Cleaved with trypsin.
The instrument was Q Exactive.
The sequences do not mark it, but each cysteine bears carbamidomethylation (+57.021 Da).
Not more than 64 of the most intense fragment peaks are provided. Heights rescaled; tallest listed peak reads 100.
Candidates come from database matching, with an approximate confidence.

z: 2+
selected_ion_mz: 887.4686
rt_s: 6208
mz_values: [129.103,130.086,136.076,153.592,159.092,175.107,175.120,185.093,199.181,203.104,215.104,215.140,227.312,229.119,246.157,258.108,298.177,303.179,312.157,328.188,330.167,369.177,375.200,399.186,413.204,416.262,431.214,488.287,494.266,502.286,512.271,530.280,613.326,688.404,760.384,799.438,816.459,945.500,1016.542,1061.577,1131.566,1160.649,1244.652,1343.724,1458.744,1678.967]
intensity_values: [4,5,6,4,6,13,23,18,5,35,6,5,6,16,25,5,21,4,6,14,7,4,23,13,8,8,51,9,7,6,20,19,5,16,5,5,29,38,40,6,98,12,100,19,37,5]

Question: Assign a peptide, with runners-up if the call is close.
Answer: TTLDVLDAEQSLLEAR - confident

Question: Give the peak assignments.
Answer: 175.120 is y(1), 246.157 is y(2), 375.200 is y(3), 488.287 is y(4), 688.404 is y(6), 816.459 is y(7), 945.500 is y(8), 1016.542 is y(9), 1131.566 is y(10), 1244.652 is y(11), 1343.724 is y(12), 1458.744 is y(13), 203.104 is b(2), 431.214 is b(4), 530.280 is b(5), 799.438 is y(7)-NH3, 185.093 is b(2)-H2O, 298.177 is b(3)-H2O, 413.204 is b(4)-H2O, 512.271 is b(5)-H2O, 175.107 is a(2), 502.286 is a(5), 215.104 is int. DV, 215.140 is int. TL, 229.119 is int. LD, 258.108 is int. EQ, 312.157 is int. TLD-H2O, 328.188 is int. LDV, 330.167 is int. TLD

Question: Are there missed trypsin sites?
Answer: None.

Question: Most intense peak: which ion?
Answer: Peak m/z 1244.652 -> y(11): the last 11 residues (LDAEQSLLEAR), charge 1+.

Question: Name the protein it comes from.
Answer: Type I secretion outer membrane protein, TolC family (Pden_2727, A1B5L7), residues 381 to 396.

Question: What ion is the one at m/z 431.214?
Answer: It is b(4) at m/z 431.214: the first 4 residues (TTLD), charge 1+.